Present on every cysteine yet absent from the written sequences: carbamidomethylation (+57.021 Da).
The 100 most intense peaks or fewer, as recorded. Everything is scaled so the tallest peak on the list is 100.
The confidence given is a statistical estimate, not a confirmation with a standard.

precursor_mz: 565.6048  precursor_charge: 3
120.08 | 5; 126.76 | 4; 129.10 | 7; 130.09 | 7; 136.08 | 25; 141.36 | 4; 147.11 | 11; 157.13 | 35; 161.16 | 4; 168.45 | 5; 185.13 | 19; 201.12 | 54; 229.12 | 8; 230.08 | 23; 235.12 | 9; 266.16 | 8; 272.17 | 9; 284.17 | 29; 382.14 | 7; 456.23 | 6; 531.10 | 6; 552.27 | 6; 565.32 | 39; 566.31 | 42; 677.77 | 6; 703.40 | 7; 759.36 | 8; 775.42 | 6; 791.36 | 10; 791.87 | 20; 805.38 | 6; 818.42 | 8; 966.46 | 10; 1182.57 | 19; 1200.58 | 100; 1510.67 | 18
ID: LAYM(+15.99)PHTYFVGDHK (firm, 99%)
PTMs: oxidation on M4
Molecular formula: C79H111N19O21S
Precursor error: +0.2 ppm
Share of listed intensity explained: 56%
Cleavages seen: 7 of 13
Taxon: Trichoplusia ni
Measured neutral mass: 1693.793 Da
Interpreted peaks: imm F = 120.08, y1-H2O = 129.10, y1-NH3 = 130.09, imm Y = 136.08, y1 = 147.11, a2 = 157.13, b2 = 185.13, internal-PH = 235.12, y2-H2O = 266.16, y2 = 284.17, internal-AYM(+15.99) = 382.14, y9^2 = 552.27, y13-CH4SO^2 = 759.36, y13^2 = 791.36, y8 = 966.46, y10-H2O = 1182.57, y10 = 1200.58, y12 = 1510.67

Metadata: The study's record names Spodoptera frugiperda and Trichoplusia ni. The digestion used trypsin. Fragment peaks have been charge-reduced to 1+ wherever their charge could be determined.